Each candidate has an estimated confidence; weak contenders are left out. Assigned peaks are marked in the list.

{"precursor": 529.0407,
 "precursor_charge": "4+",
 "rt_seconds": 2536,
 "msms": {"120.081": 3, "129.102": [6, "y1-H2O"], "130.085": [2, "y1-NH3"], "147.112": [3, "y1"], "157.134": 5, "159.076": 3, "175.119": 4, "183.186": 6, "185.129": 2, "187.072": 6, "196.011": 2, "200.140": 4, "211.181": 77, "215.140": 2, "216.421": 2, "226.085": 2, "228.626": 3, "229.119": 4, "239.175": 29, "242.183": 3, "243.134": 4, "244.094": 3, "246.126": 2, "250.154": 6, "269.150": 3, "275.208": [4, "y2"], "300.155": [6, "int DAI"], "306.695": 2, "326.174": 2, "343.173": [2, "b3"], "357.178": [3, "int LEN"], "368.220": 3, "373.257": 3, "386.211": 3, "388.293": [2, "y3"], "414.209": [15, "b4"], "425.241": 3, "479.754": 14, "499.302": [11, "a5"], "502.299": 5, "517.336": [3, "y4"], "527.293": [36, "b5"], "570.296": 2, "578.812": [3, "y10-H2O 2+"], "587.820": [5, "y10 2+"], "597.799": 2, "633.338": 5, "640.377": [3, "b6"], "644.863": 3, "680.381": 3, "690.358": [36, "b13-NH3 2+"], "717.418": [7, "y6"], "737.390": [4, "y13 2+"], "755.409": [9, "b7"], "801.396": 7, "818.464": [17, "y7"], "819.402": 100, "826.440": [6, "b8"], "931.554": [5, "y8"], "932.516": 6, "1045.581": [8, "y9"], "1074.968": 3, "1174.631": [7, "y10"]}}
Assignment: ARDAILDALENLTAEELKK
ID confidence: confident
Modified residues: none
Formula: C91H157N25O32
Theoretical neutral mass: 2112.1426 Da
Precursor mass error: -4.2 ppm
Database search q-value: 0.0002
Species: Homo sapiens

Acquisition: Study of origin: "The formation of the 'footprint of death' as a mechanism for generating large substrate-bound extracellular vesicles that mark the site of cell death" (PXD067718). Origin (species): Homo sapiens. Sample conditions: strain: A431; treatment: BH3-mimetic cocktail (ABT-737 plus S63845); dose: 2.5 µM ABT-737, 0.5 µM S63845. Enzyme: trypsin. MS/MS on Orbitrap Eclipse, fragmentation by HCD.